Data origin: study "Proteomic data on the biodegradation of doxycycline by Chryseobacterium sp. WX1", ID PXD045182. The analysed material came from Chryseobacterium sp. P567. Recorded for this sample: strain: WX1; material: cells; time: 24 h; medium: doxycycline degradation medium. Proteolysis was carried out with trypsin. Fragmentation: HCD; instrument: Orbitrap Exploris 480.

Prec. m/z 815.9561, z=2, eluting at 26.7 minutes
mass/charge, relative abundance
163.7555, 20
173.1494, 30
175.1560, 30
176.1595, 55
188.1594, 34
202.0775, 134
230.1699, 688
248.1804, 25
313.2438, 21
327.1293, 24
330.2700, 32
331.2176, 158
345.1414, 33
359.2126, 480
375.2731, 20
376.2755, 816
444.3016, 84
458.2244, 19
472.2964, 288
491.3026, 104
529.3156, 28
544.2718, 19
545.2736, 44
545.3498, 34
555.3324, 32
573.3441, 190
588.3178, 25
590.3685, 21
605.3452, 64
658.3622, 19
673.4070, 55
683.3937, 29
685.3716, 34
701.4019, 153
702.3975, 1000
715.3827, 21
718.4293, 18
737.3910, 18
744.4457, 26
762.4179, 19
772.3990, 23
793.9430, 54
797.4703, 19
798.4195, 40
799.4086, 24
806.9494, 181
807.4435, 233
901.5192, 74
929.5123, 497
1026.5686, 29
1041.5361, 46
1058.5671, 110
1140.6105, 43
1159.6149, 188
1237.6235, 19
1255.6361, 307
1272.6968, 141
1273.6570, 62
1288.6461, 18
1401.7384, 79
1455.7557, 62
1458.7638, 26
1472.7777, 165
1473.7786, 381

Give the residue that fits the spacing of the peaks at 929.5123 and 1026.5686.
A gap of 97.0563 fits proline (P), residue mass 97.0528.

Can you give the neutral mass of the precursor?
1629.898 Da, i.e. (m/z − 1.00728) × 2.

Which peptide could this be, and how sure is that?
1) [+229.1629]-ELTQDLPNDK[+229.1629] [0.99]

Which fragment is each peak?
ion	m/z
whole tag	230.17
int(PND)	327.13
a1	331.22
int(TQD)	345.14
b1	359.21
y1	376.28
a2	444.30
int(LTQD)	458.22
b2	472.30
y2	491.30
a3	545.35
b3-H2O	555.33
b3	573.34
y3-NH3	588.32
y3	605.35
a4	673.41
b4-H2O	683.39
y4-NH3	685.37
b4	701.40
y4	702.40
y5-H2O	797.47
b5-H2O	798.42
b5-NH3	799.41
prec-H2O^2	806.95
prec-NH3^2	807.44
a6	901.52
b6	929.51
b7	1026.57
y7-NH3	1041.54
y7	1058.57
b8	1140.61
y8	1159.61
b9-H2O	1237.62
b9	1255.64
y9	1272.70

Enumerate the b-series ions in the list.
b1, b2, b3, b4, b6, b7, b8 and b9.